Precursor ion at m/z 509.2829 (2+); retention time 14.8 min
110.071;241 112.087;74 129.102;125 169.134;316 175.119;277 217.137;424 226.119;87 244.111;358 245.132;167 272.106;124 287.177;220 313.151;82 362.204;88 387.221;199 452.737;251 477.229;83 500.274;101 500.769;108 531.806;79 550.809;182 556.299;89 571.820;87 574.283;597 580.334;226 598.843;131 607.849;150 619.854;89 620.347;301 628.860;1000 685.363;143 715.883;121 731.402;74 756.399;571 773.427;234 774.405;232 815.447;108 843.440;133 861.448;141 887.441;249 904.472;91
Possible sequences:
1. LMAELRER	fairly confident, 90%
PTMs: none
Molecular formula: C42H76N14O13S
Calculated monoisotopic mass: 1016.5437 Da
Cleavages seen: 4 of 7
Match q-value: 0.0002
Protein: Redoxin domain protein (Amuc_0260, B2UMF4)
Neutral mass: 1016.551 Da
Order not shown by the fragments: A3-E4, L5-E7
Ions assigned:
| m/z | ion |
|---|---|
| 175.119 | y1 |
| 287.177 | y4²⁺ |
| 773.427 | y6 |
| 387.221 | y6²⁺ |
| 904.472 | y7 |
| 452.737 | y7²⁺ |
| 245.132 | b2 |
| 843.440 | b7 |
| 685.363 | y5-NH3 |
| 756.399 | y6-NH3 |
| 887.441 | y7-NH3 |
| 217.137 | a2 |
| 815.447 | a7 |
| 500.274 | prec-H2O²⁺ |
| 500.769 | prec-NH3²⁺ |
| 112.087 | Imm-R-NH3 |

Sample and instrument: The sample analysed here came from Akkermansia muciniphila ATCC BAA-835. Sample details: strain: MucT (ATCC BAA-835); material: cells; medium: basal medium; treatment: vehicle control; time: 12 h. Protein cleavage by trypsin. Fragment spectra were generated by HCD and measured on Orbitrap Exploris 480.